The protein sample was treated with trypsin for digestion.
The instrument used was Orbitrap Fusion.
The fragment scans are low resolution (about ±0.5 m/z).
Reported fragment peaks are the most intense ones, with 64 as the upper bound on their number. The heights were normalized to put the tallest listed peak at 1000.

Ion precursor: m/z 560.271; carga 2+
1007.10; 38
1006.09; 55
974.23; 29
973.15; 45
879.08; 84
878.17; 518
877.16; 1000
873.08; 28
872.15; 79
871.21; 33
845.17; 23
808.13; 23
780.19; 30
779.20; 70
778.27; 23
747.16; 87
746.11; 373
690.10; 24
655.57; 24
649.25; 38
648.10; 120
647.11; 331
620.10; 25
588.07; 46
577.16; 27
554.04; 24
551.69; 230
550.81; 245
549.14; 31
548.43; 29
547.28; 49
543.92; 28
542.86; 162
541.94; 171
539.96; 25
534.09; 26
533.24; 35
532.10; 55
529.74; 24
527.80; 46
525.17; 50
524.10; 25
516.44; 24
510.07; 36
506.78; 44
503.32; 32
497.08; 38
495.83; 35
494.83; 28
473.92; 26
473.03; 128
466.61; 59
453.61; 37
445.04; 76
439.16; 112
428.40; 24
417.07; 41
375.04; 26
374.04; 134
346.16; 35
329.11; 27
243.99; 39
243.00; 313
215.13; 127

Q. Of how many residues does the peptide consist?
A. It has 10 residues.

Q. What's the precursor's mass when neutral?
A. 1118.527 Da, from (m/z − 1.00728) × 2.

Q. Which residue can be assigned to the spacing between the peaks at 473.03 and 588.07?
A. The residue mass of aspartate (D) is 115.03, which matches the gap of 115.04.

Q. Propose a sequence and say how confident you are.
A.
1. IEMVDDAAQK (99%)

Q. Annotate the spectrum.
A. {"243.00": "b2", "374.04": "b3", "375.04": "b3 isotope", "417.07": "y4", "439.16": "y8(2+)", "445.04": "a4", "473.03": "b4", "473.92": "b4 isotope", "532.10": "y5", "550.81": "precursor-H2O(2+)", "588.07": "b5", "647.11": "y6", "648.10": "y6 isotope", "746.11": "y7", "747.16": "y7 isotope", "845.17": "b8", "877.16": "y8", "878.17": "y8 isotope"}

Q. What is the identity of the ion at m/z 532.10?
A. It is y5 at m/z 532.10: the last 5 residues (DAAQK), charge 1+.